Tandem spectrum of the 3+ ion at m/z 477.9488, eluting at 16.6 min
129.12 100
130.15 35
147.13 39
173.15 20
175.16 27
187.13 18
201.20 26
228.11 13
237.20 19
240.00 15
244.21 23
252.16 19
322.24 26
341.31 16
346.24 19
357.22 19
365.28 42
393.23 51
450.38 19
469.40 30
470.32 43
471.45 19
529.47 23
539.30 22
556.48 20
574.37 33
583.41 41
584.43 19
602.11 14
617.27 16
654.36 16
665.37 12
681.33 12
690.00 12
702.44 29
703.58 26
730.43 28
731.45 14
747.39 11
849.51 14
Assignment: RAELLFKEVQAK
Assignment confidence: 0.99
Elemental formula: C65H110N18O18; Error: +0.0 ppm; Share of listed intensity explained: 46%; Backbone bonds with an ion: 8 of 11; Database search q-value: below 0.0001; Protein: MORC family CW-type zinc finger protein 1 (Morc1, Q9WVL5); Protein positions: 297-308; Observed mass: 1430.825 Da; Stretches of unproven order: R1-A2, E8-V9, Q10-A11
Identified fragments: 147.13 is y1, 346.24 is y3, 574.37 is y5, 702.44 is y6, 849.51 is y7, 228.11 is b2, 357.22 is b3, 470.32 is b4, 583.41 is b5, 730.43 is b6, 201.20 is y2-NH3, 529.47 is y9-H2O^2+, 129.12 is a1 or y1-H2O, 584.43 is b5 iso1, 731.45 is b6 iso1

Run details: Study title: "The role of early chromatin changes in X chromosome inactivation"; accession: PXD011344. Sample source (organism): Mus musculus. Nuclear extracts, anti-FLAG M2 magnetic bead IP, on-bead trypsin/LysC digestion, C18 StageTip desalting; nano-LC on 50 cm C18 column, 100 min gradient, Orbitrap Fusion with HCD fragmentation and ion trap MS2; label-free quantification. Sample conditions: strain: TX1072 female embryonic stem cell line or derived clone; material: embryonic stem cell nuclear extract; extract: anti-FLAG immunoprecipitation, on-bead digest. Proteolysis was carried out with trypsin. The mass spectrometer used was Orbitrap Fusion, with HCD as the fragmentation method. Fragment tolerance: 0.5 m/z.